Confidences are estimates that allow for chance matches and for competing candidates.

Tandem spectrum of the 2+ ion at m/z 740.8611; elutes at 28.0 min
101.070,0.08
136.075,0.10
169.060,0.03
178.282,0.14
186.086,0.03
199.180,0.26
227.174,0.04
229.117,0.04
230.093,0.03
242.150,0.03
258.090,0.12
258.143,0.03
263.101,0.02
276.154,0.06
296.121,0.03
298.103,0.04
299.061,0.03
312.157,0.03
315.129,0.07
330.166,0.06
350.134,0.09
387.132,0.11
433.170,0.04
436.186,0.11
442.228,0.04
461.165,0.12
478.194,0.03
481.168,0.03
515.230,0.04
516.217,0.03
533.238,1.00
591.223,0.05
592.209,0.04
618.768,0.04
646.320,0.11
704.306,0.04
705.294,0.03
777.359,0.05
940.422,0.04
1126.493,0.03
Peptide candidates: {"LIQGEYMIPC(+57.02)EK": "confident"}
Monoisotopic mass: 1479.7102 Da | Precursor error: -1.7 ppm | Backbone bonds with an ion: 8 of 11 | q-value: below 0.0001 | Protein: Cathepsin D (CTSD, P07339) | Location: 320-331 | Species: Homo sapiens | Neutral mass: 1479.708 Da | Termini: one end was not made by the enzyme | Stretches of unproven order: G4-E5, E11-K12
Peaks accounted for: 276.154 y2, 436.186 y3, 533.238 y4, 646.320 y5, 777.359 y6, 940.422 y7, 1126.493 y9, 227.174 b2, 258.143 y2-H2O, 515.230 y4-H2O, 618.768 y10-H2O++, 199.180 a2, 186.086 internal QG, 230.093 internal PC(+57.02)-CO, 242.150 internal IQ, 258.090 internal PC(+57.02), 315.129 internal QGE, 350.134 internal GEY, 387.132 internal PC(+57.02)E, 478.194 internal QGEY, 101.070 imm(Q), 136.075 imm(Y)

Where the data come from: The analysed material came from Homo sapiens. Recorded for this sample: material: conditioned medium; strain: leader subpopulation. The peptides result from digestion with trypsin. The instrument was Thermo Orbitrap Fusion Lumos Tribrid, and the fragmentation method was HCD.